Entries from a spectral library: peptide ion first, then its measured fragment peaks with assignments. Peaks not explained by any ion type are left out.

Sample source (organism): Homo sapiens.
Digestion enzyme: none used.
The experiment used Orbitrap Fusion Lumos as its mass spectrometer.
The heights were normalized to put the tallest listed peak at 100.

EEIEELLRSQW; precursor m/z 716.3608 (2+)
102.055	3	a1
159.091	6	immonium W
205.097	14	y1
215.138	5	internal-EI-CO
216.097	11	internal-SQ
231.097	13	a2
241.081	16	b2-H2O
243.133	13	internal-EI
259.092	53	b2
315.144	4	y2-H2O
316.127	3	y2-NH3
354.164	17	b3-H2O
372.175	21	b3
372.199	3	internal-RSQ
403.161	2	y3-NH3
420.185	2	y3
483.207	12	b4-H2O
485.259	2	internal-IEEL
501.219	6	b4
559.260	5	y4-NH3
576.287	46	y4
612.248	9	b5-H2O
630.262	7	b5
672.345	4	y5-NH3
689.372	54	y5
725.335	5	b6-H2O
743.348	5	b6
785.426	3	y6-NH3
802.455	48	y6
913.488	4	y7-H2O
914.472	7	y7-NH3
931.497	69	y7
994.518	11	b8-H2O
1012.528	27	b8
1042.533	5	y8-H2O
1043.520	10	y8-NH3
1060.540	100	y8
1081.546	3	b9-H2O
1099.561	10	b9
1156.606	4	y9-NH3
1173.625	50	y9
1199.623	4	a10
1209.617	11	b10-H2O
1227.622	25	b10
ID confidence: 99%

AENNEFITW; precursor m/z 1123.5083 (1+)
120.081	25	immonium F
173.092	15	a2
201.086	43	b2
205.097	15	y1
306.144	43	y2
315.129	29	b3
340.124	21	internal-ENN-H2O
344.196	8	internal-FIT-H2O
358.135	100	internal-ENN
362.206	12	internal-FIT
373.149	20	internal-NEF-H2O
391.160	50	internal-NEF
412.145	36	b4-NH3
429.171	34	b4
487.179	16	internal-ENNE
505.203	29	internal-NNEF
530.219	15	a5
540.203	17	b5-H2O
541.188	70	b5-NH3
558.214	100	b5
688.256	37	b6-NH3
705.283	16	b6
801.342	8	b7-NH3
ID confidence: 99%

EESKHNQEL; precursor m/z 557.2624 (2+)
132.101	2	y1
231.097	8	a2
241.082	5	b2-H2O
243.133	9	y2-H2O
259.092	4	b2
328.112	2	b3-H2O
354.157	2	b6-H2O(2+)
371.191	2	y3-H2O
372.151	1	internal-NQE
593.267	3	b5-H2O
640.302	5	y5
707.312	5	b6-H2O
725.323	5	b6
835.368	16	b7-H2O
836.360	3	b7-NH3
853.379	8	b7
855.431	20	y7
954.424	6	a8
964.410	23	b8-H2O
982.424	29	b8
984.471	6	y8
1113.514	100	prec
ID confidence: 99%

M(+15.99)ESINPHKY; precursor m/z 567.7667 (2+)
110.071	1	immonium H
136.075	2	immonium Y
182.081	2	y1
213.087	3	b2-CH4SO
235.118	4	internal-PH
249.090	12	a2
259.074	7	b2-H2O
266.161	4	internal-HK
277.085	16	b2
293.149	1	y2-NH3
300.118	2	b3-CH4SO
310.175	15	y2
346.106	4	b3-H2O
363.213	7	internal-PHK
364.116	8	b3
447.234	10	y3
459.187	4	b4-H2O
477.258	2	internal-NPHK
526.275	1	y4-H2O
544.287	23	y4
573.233	1	b5-H2O
591.242	5	b5
641.305	2	y5-NH3
658.330	9	y5
761.357	2	b7-CH4SO
771.413	11	y6
797.358	1	a7
825.353	7	b7
840.431	3	y7-H2O
858.445	42	y7
889.449	13	b8-CH4SO
935.440	2	b8-H2O
969.477	3	y8-H2O
987.486	9	y8
1134.521	100	prec
ID confidence: 99%